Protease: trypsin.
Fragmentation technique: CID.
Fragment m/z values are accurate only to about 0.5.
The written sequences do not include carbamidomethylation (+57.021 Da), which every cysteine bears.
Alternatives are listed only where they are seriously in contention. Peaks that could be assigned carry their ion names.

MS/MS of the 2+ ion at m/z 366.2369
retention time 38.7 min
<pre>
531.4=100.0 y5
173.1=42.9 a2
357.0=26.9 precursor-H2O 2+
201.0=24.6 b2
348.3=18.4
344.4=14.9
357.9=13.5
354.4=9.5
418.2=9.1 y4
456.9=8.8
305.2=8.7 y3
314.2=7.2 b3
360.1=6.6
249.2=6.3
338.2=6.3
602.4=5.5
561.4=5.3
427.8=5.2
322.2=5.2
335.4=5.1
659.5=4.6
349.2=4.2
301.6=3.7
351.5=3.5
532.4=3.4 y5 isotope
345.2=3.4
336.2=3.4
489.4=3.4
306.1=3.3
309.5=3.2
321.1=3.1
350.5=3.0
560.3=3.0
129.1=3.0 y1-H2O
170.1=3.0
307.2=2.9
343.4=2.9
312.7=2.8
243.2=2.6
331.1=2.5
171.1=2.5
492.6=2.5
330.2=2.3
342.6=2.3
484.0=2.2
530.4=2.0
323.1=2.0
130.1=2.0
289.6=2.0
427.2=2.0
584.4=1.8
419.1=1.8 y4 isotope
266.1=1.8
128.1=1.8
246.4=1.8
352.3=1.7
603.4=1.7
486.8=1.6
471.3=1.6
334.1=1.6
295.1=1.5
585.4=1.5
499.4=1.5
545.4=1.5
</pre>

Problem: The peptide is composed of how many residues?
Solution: 7 residues in total.

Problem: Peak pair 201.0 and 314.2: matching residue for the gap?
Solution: The step is 113.2; leucine or isoleucine (L/I) has residue mass 113.1 and matches it.

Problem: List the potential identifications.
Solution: SIIIGTK
Reliability: near certain, 98%

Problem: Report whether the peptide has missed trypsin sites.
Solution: Count: 0.

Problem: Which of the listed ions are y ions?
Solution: y3, y4 and y5.

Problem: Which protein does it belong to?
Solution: RNA-binding protein YbxF (rulS, P46350), residues 11 to 17.

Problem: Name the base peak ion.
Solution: The ion observed at m/z 531.4 is y5. It represents the last 5 residues (IIGTK), charge 1+.